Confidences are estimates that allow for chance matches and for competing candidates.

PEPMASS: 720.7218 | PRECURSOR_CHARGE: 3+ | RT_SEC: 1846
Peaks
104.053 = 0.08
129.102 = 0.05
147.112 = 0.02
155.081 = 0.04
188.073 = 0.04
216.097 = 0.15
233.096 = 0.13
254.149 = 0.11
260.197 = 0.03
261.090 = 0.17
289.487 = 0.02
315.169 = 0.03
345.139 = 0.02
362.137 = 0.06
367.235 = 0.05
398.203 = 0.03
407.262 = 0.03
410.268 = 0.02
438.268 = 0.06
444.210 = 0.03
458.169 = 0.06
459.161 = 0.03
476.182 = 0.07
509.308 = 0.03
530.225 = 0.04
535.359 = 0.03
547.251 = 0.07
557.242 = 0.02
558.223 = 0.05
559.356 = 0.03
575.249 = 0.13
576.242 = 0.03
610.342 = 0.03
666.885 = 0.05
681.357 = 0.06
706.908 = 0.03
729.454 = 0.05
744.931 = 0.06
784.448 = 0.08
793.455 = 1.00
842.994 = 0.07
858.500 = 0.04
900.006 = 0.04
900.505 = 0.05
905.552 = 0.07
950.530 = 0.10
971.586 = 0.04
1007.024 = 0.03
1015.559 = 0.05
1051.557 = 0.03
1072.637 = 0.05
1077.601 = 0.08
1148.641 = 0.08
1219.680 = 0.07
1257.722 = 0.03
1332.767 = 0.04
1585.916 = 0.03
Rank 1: METNVPGVLAAGDVRDKFLK
Certainty: 99%
Elemental formula: C95H158N26O29S
Calculated monoisotopic mass: 2159.1409 Da
Explained intensity: 84%
Cleavages seen: 14 of 19
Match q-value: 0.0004
Protein: FAD-binding protein (CPZ25_013410, A0A4P9CC13)
Taxon: Eubacterium maltosivorans
Neutral mass: 2159.144 Da
Assigned peaks:
104.053: immonium M
129.102: y1-H2O
147.112: y1
155.081: int PG
216.097: int TN
233.096: a2
254.149: int VPG
260.197: y2
261.090: b2
315.169: int TNV
345.139: int ETN
362.137: b3
367.235: int PGVL
407.262: y3
438.268: int PGVLA
444.210: int ETNV
458.169: b4-H2O
476.182: b4
509.308: int PGVLAA
535.359: y4
547.251: a5
557.242: b5-H2O
558.223: b5-NH3
575.249: b5
610.342: y11^2
666.885: y12^2
744.931: y14^2
784.448: y15-H2O^2
793.455: y15^2
842.994: y16^2
900.006: y17^2
900.505: y17^2+i
905.552: y7
950.530: y18^2
1077.601: y9
1148.641: y10
1219.680: y11
1332.767: y12
1585.916: y15
Apparently also in the isolation window: LAGQTLEAVVIATR (2+, m/z 721.42): y5 559.356, y8 858.500, y9 971.586, y10 1072.637, y12 1257.722

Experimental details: organism=Eubacterium maltosivorans. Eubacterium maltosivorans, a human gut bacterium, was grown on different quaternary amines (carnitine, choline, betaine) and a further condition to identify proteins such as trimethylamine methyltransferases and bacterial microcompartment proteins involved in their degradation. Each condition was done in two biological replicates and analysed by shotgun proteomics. Experimental condition: material: cells; medium: basal medium with 2.5 g/L peptone and 2.5 g/L yeast extract; treatment: betaine; dose: 20 mM; time: late exponential phase. Protease for the digest: trypsin. Precursors were fragmented using HCD; instrument: Orbitrap Exploris 480.